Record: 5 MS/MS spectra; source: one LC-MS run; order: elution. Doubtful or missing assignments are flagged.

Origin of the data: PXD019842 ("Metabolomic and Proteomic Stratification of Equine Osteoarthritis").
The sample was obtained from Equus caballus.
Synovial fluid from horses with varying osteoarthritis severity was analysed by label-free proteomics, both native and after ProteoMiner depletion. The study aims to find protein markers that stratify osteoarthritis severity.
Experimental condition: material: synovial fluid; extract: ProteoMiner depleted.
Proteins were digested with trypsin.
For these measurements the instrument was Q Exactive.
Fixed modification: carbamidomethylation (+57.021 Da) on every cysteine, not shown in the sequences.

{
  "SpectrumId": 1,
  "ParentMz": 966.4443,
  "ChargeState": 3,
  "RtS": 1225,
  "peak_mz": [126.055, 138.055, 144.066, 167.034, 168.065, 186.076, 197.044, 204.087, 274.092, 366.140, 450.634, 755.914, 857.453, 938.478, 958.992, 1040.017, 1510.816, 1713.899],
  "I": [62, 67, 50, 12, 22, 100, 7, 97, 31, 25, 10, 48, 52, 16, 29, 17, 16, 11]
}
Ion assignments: no ion series assigned
Possible sequences: unknown
Precursor neutral mass: 2896.311 Da

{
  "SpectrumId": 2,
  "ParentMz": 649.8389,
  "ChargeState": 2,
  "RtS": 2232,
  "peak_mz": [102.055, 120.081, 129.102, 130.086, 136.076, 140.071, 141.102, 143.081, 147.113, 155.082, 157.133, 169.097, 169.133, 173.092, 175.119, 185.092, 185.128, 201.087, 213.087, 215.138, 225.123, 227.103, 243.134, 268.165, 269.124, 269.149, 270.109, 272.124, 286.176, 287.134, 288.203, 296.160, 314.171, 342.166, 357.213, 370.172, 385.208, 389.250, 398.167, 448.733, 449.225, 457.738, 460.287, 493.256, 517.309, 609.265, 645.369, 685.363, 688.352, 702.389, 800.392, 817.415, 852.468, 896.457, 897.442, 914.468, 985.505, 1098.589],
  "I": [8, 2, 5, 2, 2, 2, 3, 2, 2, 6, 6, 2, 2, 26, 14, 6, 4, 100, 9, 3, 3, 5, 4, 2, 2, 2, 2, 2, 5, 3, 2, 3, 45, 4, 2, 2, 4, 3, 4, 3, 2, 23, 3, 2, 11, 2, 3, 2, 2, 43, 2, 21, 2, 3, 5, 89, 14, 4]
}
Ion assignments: 201.087 [b2], 914.468 [y9], 314.171 [b3], 702.389 [y7], 173.092 [a2], 457.738 [y9^2], 817.415 [y8], 985.505 [y10], 175.119 [y1], 517.309 [y5], 213.087 [int(PD)], 102.055 [imm(E)], 185.092 [int(PD-CO)], 157.133 [int(LA-CO)], 286.176 [a3], 897.442 [y9-NH3], 398.167 [int(PDGQ)], 1098.589 [y11], 385.208 [b4], 185.128 [int(LA)], 243.134 [int(EL)], 215.138 [int(TL)], 645.369 [y6], 389.250 [y3], 141.102 [int(AP-CO)], 896.457 [y9-H2O], 460.287 [y4], 296.160 [b3-H2O], 448.733 [y9-H2O^2], 225.123 [int(EL-H2O)], 357.213 [a4], 270.109 [int(PDG)], 288.203 [y2], 493.256 [y10^2], 685.363 [y7-NH3], 800.392 [y8-NH3], 169.097 [int(AP)], 449.225 [y9-NH3^2]
Possible sequences:
1. AELAPDGQGATLR (high)
Precursor neutral mass: 1297.663 Da | Residues whose order the peaks leave open: A1-E2

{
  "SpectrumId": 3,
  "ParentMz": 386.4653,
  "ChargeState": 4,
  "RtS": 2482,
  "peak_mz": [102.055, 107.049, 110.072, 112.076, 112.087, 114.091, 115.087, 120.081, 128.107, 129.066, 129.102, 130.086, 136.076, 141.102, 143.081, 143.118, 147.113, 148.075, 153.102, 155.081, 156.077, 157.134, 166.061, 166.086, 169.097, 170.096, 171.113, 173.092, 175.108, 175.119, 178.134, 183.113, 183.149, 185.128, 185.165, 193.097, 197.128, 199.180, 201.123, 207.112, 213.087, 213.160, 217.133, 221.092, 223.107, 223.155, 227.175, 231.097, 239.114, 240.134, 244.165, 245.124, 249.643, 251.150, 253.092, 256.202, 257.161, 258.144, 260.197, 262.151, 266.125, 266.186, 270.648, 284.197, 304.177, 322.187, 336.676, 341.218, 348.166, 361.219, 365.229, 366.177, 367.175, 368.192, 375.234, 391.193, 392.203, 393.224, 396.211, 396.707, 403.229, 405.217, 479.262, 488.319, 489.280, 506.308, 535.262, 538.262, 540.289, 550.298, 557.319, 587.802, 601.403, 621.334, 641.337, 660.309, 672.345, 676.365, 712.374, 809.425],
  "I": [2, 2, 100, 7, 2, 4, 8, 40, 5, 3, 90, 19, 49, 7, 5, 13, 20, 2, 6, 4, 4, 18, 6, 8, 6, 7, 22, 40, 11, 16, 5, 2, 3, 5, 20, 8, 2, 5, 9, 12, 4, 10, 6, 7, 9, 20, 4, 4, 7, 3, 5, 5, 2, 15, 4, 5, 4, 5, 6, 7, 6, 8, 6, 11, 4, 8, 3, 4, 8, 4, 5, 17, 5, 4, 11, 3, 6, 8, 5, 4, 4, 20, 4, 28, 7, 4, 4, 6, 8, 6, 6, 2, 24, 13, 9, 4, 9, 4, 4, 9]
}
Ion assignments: 110.072 [imm(H)], 129.102 [y1-H2O], 405.217 [y7^2], 147.113 [y1], 130.086 [y1-NH3], 157.134 [a2], 366.177 [int(HID)], 641.337 [y5], 809.425 [y7], 540.289 [y4], 322.187 [int(AIH)], 393.224 [int(AAIH)], 392.203 [y10^3], 270.648 [y4^2], 367.175 [int(THQ)], 185.128 [b2], 258.144 [y2-NH3], 396.211 [y7-H2O^2], 257.161 [y2-H2O], 479.262 [int(IHID)], 403.229 [y3], 396.707 [y7-NH3^2], 712.374 [y6], 506.308 [b5], 535.262 [int(PATHQ)], 587.802 [y10^2]
Possible sequences:
1. IAAIHIDPATHQQK (high)
From protein: Fatty acid synthase (FASN, F7DDN1) | Precursor neutral mass: 1541.832 Da | Residues whose order the peaks leave open: I1-A2, A3-I4, I6-D7

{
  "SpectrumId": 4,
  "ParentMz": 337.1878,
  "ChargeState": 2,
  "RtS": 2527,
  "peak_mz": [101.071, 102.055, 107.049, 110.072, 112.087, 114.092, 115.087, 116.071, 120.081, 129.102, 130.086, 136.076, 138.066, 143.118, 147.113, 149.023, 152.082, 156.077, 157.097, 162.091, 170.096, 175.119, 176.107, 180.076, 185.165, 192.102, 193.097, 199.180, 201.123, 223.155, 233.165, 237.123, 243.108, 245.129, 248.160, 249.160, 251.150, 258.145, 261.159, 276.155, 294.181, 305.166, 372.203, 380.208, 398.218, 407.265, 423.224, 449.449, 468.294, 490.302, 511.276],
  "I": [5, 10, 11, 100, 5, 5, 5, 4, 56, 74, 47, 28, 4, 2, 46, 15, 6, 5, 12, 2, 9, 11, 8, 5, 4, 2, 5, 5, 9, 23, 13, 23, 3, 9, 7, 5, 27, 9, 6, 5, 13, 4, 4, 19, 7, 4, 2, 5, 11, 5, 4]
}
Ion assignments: no ion series assigned
Possible sequences: unassigned
Precursor neutral mass: 672.361 Da

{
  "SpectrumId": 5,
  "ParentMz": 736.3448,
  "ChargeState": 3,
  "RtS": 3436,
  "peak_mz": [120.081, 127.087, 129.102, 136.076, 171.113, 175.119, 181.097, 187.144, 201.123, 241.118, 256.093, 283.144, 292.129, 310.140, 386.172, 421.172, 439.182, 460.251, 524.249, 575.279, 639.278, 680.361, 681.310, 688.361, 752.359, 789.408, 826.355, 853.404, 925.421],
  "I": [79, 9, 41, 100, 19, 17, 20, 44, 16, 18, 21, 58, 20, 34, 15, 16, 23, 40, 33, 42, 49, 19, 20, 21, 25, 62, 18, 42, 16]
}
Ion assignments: 136.076 [imm(Y)], 120.081 [imm(F)], 789.408 [y7-CH4SO], 283.144 [a2], 639.278 [y5], 853.404 [y7], 575.279 [y5-CH4SO], 460.251 [y4-CH4SO], 524.249 [y4], 752.359 [y6], 688.361 [y6-CH4SO], 171.113 [int(VA)], 826.355 [b7], 175.119 [y1], 925.421 [b8], 201.123 [int(VT)]
Possible sequences:
1. FYEGSELVADSGVTIDTTM(ox)R (fairly high)
From protein: Thrombospondin-4 (THBS4, F7E0P3) | Precursor neutral mass: 2206.013 Da | Residues whose order the peaks leave open: F1-L7, A9-V13, T17-M19